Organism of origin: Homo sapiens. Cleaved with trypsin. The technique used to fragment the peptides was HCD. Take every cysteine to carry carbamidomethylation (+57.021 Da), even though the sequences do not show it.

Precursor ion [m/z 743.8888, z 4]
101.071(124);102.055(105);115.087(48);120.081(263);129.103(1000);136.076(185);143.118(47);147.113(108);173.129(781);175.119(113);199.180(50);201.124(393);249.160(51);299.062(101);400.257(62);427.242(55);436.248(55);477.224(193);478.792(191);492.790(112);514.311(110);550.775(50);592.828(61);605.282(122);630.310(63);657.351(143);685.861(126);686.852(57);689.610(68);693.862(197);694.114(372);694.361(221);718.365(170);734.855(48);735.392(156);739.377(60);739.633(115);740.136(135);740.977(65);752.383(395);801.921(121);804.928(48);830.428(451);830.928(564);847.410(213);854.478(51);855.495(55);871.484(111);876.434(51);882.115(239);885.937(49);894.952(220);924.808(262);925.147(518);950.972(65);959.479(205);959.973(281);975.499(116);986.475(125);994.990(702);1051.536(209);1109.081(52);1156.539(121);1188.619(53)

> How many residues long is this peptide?
Its length is 27 residues.

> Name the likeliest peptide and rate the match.
1) SIKADDKLIAEEGVDSLNVKELQAACR (secure, 99%)

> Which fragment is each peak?
101.071 -> imm. Q; 102.055 -> imm. E; 173.129 -> a2; 175.119 -> y1; 201.124 -> b2; 400.257 -> b4; 427.242 -> b8-H2O²⁺; 436.248 -> b8²⁺; 477.224 -> y4; 492.790 -> b9²⁺; 592.828 -> b11²⁺; 605.282 -> y5; 630.310 -> b6; 657.351 -> b12²⁺; 685.861 -> b13²⁺; 693.862 -> y25⁴⁺; 694.114 -> y25⁴⁺ 13C; 694.361 -> y25⁴⁺ 13C2; 718.365 -> y6; 735.392 -> b14²⁺; 739.633 -> prec-NH3⁴⁺; 752.383 -> y13²⁺; 801.921 -> y14²⁺; 830.428 -> y15²⁺; 830.928 -> y15²⁺ 13C; 847.410 -> y7; 871.484 -> b8; 882.115 -> y24³⁺; 885.937 -> y16-H2O²⁺; 894.952 -> y16²⁺; 924.808 -> y25³⁺; 925.147 -> y25³⁺ 13C; 959.479 -> y17²⁺; 959.973 -> y17²⁺ 13C; 975.499 -> y8; 986.475 -> y18-NH3²⁺; 994.990 -> y18²⁺; 1051.536 -> y19²⁺; 1188.619 -> y10